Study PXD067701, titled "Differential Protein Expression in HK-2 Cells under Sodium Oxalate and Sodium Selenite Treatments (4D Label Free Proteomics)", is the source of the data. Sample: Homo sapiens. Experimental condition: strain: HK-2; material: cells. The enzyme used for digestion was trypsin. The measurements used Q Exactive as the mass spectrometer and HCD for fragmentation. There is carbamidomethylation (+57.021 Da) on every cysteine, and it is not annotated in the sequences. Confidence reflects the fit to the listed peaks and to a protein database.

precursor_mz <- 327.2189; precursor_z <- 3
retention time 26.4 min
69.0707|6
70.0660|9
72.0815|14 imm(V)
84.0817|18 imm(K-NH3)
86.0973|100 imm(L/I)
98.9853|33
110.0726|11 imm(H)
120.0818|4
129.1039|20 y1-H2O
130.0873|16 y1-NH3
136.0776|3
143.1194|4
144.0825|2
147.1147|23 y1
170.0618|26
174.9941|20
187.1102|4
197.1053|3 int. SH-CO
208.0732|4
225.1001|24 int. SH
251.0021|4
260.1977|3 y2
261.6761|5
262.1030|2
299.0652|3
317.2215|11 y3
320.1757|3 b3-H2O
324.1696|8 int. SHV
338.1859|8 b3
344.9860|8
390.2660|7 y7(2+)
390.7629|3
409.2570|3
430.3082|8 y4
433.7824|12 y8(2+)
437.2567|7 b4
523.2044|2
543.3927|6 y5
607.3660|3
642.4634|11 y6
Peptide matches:
1. ISHVIIGLK (99%)
Elemental formula: C46H82N12O11 | Calculated mass: 978.6226 Da | Mass error: +12.5 ppm | Share of listed intensity explained: 68% | Cleavages seen: 8 of 8 | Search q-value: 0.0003 | Taxon: Homo sapiens | Order not fixed by the main ion series: none